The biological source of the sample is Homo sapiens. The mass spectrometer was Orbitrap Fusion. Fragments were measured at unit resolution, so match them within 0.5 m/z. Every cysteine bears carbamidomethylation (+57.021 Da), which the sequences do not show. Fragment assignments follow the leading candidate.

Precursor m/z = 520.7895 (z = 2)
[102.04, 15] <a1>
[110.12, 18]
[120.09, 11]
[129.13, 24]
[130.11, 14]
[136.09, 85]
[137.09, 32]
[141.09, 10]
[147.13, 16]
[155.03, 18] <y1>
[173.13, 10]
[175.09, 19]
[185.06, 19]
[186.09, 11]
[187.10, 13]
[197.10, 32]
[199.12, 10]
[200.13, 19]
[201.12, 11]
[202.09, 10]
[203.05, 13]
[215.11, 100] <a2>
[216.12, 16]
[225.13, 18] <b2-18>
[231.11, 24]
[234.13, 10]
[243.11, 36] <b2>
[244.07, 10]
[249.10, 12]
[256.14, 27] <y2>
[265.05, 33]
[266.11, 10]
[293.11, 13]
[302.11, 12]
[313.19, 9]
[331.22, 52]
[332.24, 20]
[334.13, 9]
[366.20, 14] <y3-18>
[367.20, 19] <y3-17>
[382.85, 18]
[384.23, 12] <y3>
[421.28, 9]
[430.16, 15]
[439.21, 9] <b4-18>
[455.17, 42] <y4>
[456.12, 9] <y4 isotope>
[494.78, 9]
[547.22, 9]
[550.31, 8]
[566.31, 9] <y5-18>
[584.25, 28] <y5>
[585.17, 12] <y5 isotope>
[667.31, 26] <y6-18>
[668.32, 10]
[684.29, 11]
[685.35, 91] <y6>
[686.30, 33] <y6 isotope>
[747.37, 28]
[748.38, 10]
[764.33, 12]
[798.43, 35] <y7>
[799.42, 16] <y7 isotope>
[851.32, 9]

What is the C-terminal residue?
Lysine [K].

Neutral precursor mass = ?
1039.564 Da [(m/z − 1.00728) × 2].

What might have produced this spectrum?
* ELITEAQTK(+8) | near certain

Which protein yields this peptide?
Nucleolar MIF4G domain-containing protein 1 (NOM1, Q5C9Z4), residues 523 to 531.

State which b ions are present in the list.
b2.